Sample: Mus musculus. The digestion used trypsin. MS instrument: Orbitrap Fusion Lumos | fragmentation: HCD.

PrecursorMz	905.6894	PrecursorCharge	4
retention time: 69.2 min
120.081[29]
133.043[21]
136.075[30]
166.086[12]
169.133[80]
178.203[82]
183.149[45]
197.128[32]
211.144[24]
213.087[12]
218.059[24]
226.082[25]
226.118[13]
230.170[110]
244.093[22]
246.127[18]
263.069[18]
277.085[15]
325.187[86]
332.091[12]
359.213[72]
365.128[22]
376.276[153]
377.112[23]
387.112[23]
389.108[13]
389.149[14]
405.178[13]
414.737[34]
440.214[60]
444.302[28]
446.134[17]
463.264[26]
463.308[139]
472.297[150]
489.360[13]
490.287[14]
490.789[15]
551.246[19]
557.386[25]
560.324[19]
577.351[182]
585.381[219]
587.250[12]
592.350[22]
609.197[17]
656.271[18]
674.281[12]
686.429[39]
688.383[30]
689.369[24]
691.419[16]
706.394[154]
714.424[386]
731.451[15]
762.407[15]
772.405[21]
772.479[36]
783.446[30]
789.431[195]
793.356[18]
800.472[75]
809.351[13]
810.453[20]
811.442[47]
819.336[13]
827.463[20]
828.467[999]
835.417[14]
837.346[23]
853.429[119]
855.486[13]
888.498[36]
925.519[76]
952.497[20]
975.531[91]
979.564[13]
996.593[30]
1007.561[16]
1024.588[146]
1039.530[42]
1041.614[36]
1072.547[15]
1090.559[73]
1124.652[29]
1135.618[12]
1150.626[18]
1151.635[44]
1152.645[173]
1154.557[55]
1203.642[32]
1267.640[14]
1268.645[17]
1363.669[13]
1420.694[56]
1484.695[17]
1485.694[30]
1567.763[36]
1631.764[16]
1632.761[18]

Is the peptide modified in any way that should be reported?
Yes (a TMT 6/10/11-plex tag on the N-terminus, oxidation on M13, carbamidomethylation on C18, oxidation on M23 and a TMT 6/10/11-plex tag on K27).

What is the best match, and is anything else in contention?
(+229.16)-ELLENPVQPINDM(+15.99)SYFGC(+57.02)LDSVM(+15.99)ENSK(+229.16)
Probability: 99%
Other candidates: none in contention

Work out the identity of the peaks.
- 120.081: immonium F
- 133.043: immonium C(cam)
- 136.075: immonium Y
- 169.133: PV-CO internal
- 183.149: PI-CO internal
- 197.128: PV internal
- 211.144: PI internal
- 218.059: GC(+57.02) internal
- 226.082: EN-H2O internal
- 226.118: QP internal
- 230.170: intact tag
- 244.093: EN internal
- 263.069: DM(+15.99) internal
- 277.085: M(+15.99)E internal
- 325.187: PVQ internal
- 359.213: b1
- 365.128: FGC(+57.02) internal
- 376.276: y1
- 377.112: NDM(+15.99) internal
- 389.149: C(+57.02)LD internal
- 440.214: ENPV internal
- 444.302: a2
- 463.308: y2
- 472.297: b2
- 557.386: a3
- 560.324: y3-NH3
- 577.351: y3
- 585.381: b3
- 587.250: PINDM(+15.99) internal
- 674.281: PINDM(+15.99)S internal
- 686.429: a4
- 688.383: y4-H2O
- 689.369: y4-NH3
- 706.394: y4
- 714.424: b4
- 789.431: y5-CH4SO
- 800.472: a5
- 810.453: b5-H2O
- 811.442: b5-NH3
- 828.467: b5
- 835.417: y5-H2O
- 853.429: y5
- 888.498: y6-CH4SO
- 925.519: b6
- 952.497: y6
- 975.531: y7-CH4SO
- 996.593: a7
- 1007.561: b7-NH3
- 1024.588: b7
- 1039.530: y7
- 1090.559: y8-CH4SO
- 1124.652: a8
- 1135.618: b8-NH3
- 1152.645: b8
- 1154.557: y8
- 1203.642: y9-CH4SO
- 1267.640: y9
- 1268.645: y9 isotope
- 1363.669: y10-CH4SO
- 1420.694: y11-CH4SO
- 1484.695: y11
- 1485.694: y11 isotope
- 1567.763: y12-CH4SO
- 1631.764: y12
- 1632.761: y12 isotope

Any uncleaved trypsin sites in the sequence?
There are none.

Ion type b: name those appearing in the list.
b1, b2, b3, b4, b5, b6, b7 and b8.

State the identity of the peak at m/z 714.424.
The ion at m/z 714.424 is b4, corresponding to the first 4 residues (ELLE), charge 1+.